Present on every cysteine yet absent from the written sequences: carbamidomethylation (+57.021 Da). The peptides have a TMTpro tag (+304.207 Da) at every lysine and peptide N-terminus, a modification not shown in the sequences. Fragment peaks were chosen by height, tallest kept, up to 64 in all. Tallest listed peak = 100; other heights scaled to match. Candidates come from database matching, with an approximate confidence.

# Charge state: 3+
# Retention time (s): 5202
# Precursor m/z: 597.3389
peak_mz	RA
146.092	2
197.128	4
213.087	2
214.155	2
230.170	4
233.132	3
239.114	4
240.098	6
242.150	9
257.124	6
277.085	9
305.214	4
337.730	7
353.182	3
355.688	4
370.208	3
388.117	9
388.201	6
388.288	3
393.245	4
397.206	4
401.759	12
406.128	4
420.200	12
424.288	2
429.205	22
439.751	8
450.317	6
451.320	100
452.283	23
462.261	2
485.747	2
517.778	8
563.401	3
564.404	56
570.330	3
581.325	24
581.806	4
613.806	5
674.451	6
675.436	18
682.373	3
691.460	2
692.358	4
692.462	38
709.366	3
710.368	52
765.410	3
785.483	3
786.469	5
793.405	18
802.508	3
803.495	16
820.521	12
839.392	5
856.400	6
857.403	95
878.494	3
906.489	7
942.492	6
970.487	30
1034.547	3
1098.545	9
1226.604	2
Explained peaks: y1 (451.320), b4 (857.403), y2 (564.404), b3 (710.368), y3 (692.462), b5 (970.487), b2 (581.325), b1 (452.283), b4-CH4SO (793.405), y3-NH3 (675.436), y4-NH3 (803.495), y4 (820.521), int(EM[Oxidation]) (277.085), b6 (1098.545), int(IQ) (242.150), int(EEM[Oxidation]-H2O) (388.117), b5-CH4SO (906.489), a5 (942.492), int(QQ) (257.124), y3-H2O (674.451), b4-H2O (839.392), whole tag (305.214), int(EEM[Oxidation]) (406.128), b3-H2O (692.358), b6-CH4SO (1034.547), a3 (682.373), y4-H2O (802.508), int(IQQ) (370.208), b7 (1226.604), int(IQ-CO) (214.155), a1 (424.288)
Rank 1: FEEM[Oxidation]IQQIK [99%]
Chemical formula: C68[13C]14H134N14[15N]4O23S | Theoretical neutral mass: 1788.9941 Da | Mass error: +0.4 ppm | Explained intensity: 77% | Backbone bonds with an ion: 8 of 8 | From protein: T-complex protein 1 subunit epsilon (CCT5, P48643) | Location: 285-293 | Measured neutral mass: 1788.995 Da

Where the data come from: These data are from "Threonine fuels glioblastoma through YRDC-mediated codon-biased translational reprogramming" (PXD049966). The sample under study is from Homo sapiens. Sample conditions: strain: GSC456; material: glioblastoma stem cells; health: glioblastoma; fraction: 04. Proteolysis: trypsin. Run on Orbitrap Fusion Lumos, fragmented with HCD.